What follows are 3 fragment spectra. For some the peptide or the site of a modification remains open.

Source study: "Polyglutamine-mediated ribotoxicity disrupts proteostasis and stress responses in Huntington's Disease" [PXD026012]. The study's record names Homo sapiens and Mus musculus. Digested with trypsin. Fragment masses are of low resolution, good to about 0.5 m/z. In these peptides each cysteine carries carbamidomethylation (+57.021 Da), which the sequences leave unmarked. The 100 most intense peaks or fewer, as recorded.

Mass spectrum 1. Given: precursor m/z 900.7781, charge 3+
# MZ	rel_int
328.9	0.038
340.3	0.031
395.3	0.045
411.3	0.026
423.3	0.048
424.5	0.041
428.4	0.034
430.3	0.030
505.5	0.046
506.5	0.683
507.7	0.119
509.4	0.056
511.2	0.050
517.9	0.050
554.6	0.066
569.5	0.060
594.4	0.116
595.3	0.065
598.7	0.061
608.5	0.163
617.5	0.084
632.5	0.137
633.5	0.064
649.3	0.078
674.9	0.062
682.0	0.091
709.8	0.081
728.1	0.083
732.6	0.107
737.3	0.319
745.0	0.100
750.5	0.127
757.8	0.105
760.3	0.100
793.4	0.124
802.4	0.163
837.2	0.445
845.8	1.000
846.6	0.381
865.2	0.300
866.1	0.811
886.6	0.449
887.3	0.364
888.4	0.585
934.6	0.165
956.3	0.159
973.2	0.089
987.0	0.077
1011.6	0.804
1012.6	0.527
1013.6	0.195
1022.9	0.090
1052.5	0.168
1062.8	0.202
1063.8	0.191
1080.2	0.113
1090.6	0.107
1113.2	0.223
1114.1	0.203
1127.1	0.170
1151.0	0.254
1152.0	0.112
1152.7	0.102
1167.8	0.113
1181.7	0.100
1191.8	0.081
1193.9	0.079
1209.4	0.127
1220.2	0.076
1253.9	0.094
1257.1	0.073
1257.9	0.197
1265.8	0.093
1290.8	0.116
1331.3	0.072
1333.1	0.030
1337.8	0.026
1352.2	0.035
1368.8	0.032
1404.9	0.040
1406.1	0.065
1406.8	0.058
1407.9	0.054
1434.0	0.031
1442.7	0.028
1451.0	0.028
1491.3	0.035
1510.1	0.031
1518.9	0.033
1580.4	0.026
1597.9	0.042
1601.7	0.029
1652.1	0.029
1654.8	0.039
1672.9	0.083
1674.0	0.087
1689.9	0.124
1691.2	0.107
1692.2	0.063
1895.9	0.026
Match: none found

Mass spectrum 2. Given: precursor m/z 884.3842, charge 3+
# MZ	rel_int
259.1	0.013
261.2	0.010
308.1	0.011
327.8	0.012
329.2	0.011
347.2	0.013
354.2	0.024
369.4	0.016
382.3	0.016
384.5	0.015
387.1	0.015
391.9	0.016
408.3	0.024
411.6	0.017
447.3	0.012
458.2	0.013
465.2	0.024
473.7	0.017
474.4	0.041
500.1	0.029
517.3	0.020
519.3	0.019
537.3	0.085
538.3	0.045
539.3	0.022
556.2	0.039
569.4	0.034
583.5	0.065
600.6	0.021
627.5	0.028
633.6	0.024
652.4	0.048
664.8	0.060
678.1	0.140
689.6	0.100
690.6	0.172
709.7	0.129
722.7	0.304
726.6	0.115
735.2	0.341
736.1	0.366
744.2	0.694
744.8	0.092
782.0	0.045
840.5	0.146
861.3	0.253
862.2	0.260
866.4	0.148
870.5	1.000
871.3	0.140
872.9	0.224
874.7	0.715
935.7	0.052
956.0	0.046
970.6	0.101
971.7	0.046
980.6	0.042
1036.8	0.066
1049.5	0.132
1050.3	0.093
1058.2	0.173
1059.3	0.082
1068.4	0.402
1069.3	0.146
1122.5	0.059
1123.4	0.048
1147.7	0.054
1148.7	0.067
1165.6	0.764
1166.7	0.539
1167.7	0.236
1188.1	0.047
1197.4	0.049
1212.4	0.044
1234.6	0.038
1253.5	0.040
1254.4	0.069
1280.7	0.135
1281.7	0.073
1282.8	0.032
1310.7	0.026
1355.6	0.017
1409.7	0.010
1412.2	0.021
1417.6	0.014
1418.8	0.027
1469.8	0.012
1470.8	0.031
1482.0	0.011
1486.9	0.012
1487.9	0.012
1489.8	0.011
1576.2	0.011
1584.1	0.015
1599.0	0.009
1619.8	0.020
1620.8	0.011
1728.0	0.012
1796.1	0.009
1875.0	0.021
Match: (+43.01)-SQEEPKDTFEHDPSESIDEFNK
Reliability: very weak, 35%
Peak labels:
mz,ion
408.3,y3
537.3,y4
583.5,y10^2
652.4,y5
709.7,y12^2
735.2,b12-H2O^2 or b12-NH3^2
744.2,b12^2
840.5,b7-NH3
1058.2,b18^2
1068.4,y9 or y18^2
1122.5,b19^2
1147.7,y10-H2O
1148.7,y10-NH3
1165.6,y10
1166.7,y10 M+1
1197.4,y20^2
1234.6,b10
1280.7,y11
1281.7,y11 M+1

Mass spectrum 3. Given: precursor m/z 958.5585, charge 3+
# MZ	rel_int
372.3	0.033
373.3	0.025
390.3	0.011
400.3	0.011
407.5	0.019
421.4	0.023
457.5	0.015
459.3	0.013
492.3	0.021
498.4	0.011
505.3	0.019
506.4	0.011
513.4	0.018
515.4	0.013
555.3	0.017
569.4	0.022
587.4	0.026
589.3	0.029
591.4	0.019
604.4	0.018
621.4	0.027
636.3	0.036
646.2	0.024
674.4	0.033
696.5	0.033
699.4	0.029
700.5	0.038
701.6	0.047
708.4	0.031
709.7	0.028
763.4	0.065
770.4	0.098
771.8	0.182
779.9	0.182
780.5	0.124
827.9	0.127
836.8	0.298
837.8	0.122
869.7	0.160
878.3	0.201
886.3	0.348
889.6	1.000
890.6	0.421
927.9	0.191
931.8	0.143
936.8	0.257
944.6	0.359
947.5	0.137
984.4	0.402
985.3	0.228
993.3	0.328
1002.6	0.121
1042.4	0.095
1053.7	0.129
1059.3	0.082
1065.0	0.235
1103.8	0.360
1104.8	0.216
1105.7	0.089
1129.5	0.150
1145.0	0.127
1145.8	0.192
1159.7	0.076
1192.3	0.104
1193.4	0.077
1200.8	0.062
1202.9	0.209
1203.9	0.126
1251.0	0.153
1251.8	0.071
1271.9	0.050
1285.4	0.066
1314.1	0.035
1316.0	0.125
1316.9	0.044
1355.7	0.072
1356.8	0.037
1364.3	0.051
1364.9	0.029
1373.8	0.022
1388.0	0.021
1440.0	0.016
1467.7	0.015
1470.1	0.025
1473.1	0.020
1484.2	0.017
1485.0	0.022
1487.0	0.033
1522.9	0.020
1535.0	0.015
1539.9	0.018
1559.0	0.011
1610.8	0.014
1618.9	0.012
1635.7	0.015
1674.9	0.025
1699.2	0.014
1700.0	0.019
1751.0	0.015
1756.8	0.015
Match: unassigned